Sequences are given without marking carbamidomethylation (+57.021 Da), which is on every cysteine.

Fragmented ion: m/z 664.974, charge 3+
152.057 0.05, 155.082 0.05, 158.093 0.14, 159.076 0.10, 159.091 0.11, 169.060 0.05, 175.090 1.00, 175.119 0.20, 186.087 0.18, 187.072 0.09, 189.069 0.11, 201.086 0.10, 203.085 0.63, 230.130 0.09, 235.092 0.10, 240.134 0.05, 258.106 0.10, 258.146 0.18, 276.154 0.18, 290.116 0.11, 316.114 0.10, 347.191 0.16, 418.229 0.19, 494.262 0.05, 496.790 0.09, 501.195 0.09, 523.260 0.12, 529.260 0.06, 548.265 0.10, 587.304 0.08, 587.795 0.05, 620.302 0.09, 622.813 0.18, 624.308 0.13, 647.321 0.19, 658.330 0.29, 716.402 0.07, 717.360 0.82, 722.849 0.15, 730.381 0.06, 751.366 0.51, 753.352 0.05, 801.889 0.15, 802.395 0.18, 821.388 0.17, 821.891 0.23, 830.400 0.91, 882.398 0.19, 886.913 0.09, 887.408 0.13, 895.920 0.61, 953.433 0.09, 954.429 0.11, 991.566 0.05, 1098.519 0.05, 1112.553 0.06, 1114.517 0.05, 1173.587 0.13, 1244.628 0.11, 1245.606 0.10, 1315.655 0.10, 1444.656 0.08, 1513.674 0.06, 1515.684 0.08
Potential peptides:
1. AMMGTGEAAGEDRAVQAAEK | 99%
PTMs: none
Molecular formula: C79H133N25O31S2
Monoisotopic mass: 1991.9041 Da
Cleavages seen: 13 of 19
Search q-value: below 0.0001
Taxon: Ruegeria pomeroyi
Neutral mass: 1991.900 Da
Peak labels: 159.08 -> int(GT); 169.06 -> int(GE-H2O); 175.09 -> a2; 187.07 -> int(GE); 189.07 -> int(MG); 201.09 -> int(EA); 203.09 -> b2; 258.11 -> int(GEA); 258.15 -> y2-H2O; 276.15 -> y2; 290.12 -> int(MGT); 316.11 -> b3-H2O; 347.19 -> y3; 418.23 -> y4; 494.26 -> y9^2; 529.26 -> y5-NH3; 587.30 -> y11^2; 622.81 -> y12^2; 658.33 -> y13^2; 716.40 -> y7; 722.85 -> y14^2; 751.37 -> y15^2; 801.89 -> y16^2; 802.40 -> y16^2 13C; 821.39 -> y17-H2O^2; 821.89 -> y17-NH3^2; 830.40 -> y17^2; 886.91 -> y18-H2O^2; 887.41 -> y18-NH3^2; 895.92 -> y18^2; 1173.59 -> y11; 1244.63 -> y12; 1315.66 -> y13

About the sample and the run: Species in the dataset: Alteromonas macleodii and Ruegeria pomeroyi DSS-3. Sample conditions: strain: DSS-3; material: cells; medium: acetate. The protein sample was treated with trypsin for digestion. Data acquired on Orbitrap Fusion.